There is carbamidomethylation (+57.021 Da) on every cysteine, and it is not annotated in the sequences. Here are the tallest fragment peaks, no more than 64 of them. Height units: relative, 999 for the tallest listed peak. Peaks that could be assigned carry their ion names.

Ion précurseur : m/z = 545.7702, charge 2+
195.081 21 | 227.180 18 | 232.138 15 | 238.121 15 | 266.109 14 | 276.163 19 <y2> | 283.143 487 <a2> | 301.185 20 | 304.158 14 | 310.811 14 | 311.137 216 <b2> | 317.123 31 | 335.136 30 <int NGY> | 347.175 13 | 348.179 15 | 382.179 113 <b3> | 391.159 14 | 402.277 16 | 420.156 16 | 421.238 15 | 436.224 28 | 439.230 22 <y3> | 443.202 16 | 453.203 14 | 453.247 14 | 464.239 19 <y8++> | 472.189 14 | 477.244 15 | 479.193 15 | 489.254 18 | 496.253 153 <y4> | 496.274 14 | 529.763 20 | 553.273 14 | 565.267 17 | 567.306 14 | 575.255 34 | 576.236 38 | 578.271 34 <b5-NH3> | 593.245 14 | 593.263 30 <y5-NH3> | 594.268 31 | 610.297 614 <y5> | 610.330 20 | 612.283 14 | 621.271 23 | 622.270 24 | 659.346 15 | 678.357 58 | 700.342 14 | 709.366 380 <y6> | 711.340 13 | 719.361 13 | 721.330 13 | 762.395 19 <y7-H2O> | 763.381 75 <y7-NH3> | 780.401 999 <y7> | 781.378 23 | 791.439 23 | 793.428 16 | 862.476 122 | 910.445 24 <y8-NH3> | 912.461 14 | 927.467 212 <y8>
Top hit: YFAVNGYTR 99%
Elemental formula: C51H71N13O14
Calculated monoisotopic mass: 1089.5243 Da
Mass error: +1.4 ppm
Bonds covered: 7 of 8
Source protein: Transcription-repair-coupling factor (mfd, A0A0H3C9F5)
Residues: 147-155

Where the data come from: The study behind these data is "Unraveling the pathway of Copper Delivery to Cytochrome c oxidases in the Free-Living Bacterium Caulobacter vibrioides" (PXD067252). Source species: Caulobacter vibrioides NA1000. For digestion, trypsin was used. The spectra were recorded on timsTOF Pro.